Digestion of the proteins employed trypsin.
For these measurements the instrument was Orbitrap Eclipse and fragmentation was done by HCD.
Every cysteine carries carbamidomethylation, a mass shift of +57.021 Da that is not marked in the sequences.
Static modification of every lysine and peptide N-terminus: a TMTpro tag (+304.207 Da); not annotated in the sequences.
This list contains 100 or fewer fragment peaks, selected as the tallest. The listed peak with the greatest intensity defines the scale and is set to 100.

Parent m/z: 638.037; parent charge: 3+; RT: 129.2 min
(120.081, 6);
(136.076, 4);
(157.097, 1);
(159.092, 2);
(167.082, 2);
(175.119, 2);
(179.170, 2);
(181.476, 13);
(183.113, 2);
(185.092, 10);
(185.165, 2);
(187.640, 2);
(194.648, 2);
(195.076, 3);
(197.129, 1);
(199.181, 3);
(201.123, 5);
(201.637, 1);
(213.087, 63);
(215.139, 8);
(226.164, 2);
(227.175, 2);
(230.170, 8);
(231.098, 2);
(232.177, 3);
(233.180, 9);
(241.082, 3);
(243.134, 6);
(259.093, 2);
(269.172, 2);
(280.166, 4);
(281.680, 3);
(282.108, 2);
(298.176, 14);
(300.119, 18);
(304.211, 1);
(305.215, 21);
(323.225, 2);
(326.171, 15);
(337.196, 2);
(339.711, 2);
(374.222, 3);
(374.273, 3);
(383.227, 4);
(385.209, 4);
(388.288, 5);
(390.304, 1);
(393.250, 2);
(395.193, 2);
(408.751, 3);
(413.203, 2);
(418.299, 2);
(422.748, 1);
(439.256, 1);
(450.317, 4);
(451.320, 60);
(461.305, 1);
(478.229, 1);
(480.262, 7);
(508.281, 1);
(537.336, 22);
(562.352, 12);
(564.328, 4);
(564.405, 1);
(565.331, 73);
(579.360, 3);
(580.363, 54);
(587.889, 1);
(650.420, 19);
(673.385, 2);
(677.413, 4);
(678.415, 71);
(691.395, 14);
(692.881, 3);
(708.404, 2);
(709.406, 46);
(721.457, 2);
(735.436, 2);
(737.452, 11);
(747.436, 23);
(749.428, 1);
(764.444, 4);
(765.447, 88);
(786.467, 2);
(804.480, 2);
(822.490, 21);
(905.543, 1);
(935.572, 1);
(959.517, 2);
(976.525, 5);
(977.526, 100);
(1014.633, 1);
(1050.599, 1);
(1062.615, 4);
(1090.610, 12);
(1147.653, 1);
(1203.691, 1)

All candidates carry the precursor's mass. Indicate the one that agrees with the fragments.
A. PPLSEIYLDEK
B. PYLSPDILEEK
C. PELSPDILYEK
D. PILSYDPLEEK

Final answer: B, PYLSPDILEEK. Count of matched b and y ions: 3 for A, 14 for B, 4 for C and 7 for D.

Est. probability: 99%
Annotated peaks:
| m/z | ion |
|---|---|
| 136.076 | imm(Y) |
| 157.097 | internal SP-28 |
| 167.082 | internal SP-18 |
| 183.113 | internal LS-18 |
| 185.092 | internal SP |
| 199.181 | internal IL-28 |
| 201.123 | internal LS |
| 213.087 | internal PD |
| 215.139 | internal LE-28 |
| 226.164 | y_1^2+ |
| 227.175 | internal IL |
| 231.098 | internal EE-28 |
| 241.082 | internal EE-18 |
| 243.134 | internal LE |
| 259.093 | internal EE |
| 280.166 | internal LSP-18 |
| 281.680 | y_2-18^2+ |
| 282.108 | internal SPD-18 |
| 298.176 | internal LSP |
| 300.119 | internal SPD |
| 305.215 | whole tag |
| 326.171 | internal PDI |
| 374.273 | a_1 |
| 413.203 | internal LSPD |
| 439.256 | internal PDIL |
| 451.320 | y_1 |
| 537.336 | a_2 |
| 562.352 | y_2-18 |
| 565.331 | b_2 |
| 580.363 | y_2 |
| 650.420 | a_3 |
| 678.415 | b_3 |
| 691.395 | y_3-18 |
| 709.406 | y_3 |
| 737.452 | a_4 |
| 747.436 | b_4-18 |
| 765.447 | b_4 |
| 804.480 | y_4-18 |
| 822.490 | y_4 |
| 935.572 | y_5 |
| 959.517 | b_6-18 |
| 977.526 | b_6 |
| 1050.599 | y_6 |
| 1062.615 | a_7 |
| 1090.610 | b_7 |
| 1147.653 | y_7 |
| 1203.691 | b_8 |